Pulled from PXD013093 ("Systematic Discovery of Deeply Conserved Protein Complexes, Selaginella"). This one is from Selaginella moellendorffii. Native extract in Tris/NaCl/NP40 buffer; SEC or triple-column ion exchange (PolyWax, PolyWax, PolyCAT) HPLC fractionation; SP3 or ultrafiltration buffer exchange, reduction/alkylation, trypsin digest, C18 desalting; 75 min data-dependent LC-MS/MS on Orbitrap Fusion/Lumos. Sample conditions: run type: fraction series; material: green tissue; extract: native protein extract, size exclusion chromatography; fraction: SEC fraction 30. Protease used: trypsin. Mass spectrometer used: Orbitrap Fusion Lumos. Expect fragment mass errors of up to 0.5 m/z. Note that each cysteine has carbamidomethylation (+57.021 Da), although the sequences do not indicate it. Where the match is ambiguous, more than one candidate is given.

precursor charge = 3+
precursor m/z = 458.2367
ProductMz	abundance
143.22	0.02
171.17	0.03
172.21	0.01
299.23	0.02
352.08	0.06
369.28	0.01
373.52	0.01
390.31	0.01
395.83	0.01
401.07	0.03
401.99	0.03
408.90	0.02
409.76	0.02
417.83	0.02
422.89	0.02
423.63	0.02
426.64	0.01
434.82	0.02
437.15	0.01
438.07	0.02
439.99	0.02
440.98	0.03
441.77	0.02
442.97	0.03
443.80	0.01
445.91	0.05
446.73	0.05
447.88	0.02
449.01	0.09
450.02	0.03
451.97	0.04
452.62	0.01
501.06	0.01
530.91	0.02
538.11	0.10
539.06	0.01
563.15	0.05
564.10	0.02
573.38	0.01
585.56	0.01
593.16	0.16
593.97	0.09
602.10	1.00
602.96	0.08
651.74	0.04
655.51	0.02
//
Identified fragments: y9++ = 538.11, y10++ = 602.10, b2+ = 171.17, a2+ = 143.22, y10-H2O++ or y10-NH3++ = 593.16
Best candidate: AVQEEDKLSPEK
Match confidence: almost certain
Modifications: none
Chemical formula: C58H97N15O23
Monoisotopic mass: 1371.6882 Da
Mass error: +0.1 ppm
Matched intensity: 54%
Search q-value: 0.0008
Neutral mass: 1371.688 Da